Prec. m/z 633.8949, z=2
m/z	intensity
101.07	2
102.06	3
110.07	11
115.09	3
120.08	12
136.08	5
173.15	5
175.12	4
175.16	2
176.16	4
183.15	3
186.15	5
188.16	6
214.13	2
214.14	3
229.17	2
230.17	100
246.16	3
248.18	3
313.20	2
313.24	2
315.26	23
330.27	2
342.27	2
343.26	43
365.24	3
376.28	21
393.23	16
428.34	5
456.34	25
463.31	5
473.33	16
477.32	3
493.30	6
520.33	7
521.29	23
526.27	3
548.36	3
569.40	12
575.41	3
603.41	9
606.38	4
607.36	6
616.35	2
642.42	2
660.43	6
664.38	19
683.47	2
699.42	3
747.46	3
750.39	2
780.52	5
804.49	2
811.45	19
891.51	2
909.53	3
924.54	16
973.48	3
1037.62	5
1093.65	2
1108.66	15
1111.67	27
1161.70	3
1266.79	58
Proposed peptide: [+229.1629]-LLFGSGSK[+229.1629]
Certainty: 0.99
Close rivals: -
Molecular formula: C53[13C]8H101N11[15N]2O15; Mass error: +0.3 ppm; Explained intensity: 62%; Bonds covered: 7 of 7; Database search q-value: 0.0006; Species: Homo sapiens; Residues the ladder does not order: none
Annotation:
- 230.17: tag ion
- 1266.79: p
- 343.26: b1
- 456.34: b2
- 315.26: a1
- 376.28: y1
- 811.45: y6
- 664.38: y5
- 924.54: y7
- 120.08: imm(F)
- 603.41: b3
- 520.33: y3
- 607.36: y4
- 660.43: b4
- 428.34: a2
- 463.31: y2
- 575.41: a3
- 747.46: b5
- 642.42: b4-H2O
- 891.51: b7
- 804.49: b6

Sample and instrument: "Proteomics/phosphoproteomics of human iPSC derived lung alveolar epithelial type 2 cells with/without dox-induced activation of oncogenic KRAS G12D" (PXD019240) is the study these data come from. Organism of origin: Homo sapiens. Conditions of this sample: strain: iPSC line with NKX2-1 GFP and SFTPC tdTomato reporters; material: iPSC-derived alveolar epithelial type 2 cells; genotype: doxycycline-inducible KRAS G12D in AAVS1; extract: whole proteome; tmt mix: doxycycline vs vehicle. Proteins were subjected to digestion with trypsin. Instrument of acquisition: Q Exactive HF-X. Charge deconvolution was applied to those fragments whose charge was readable.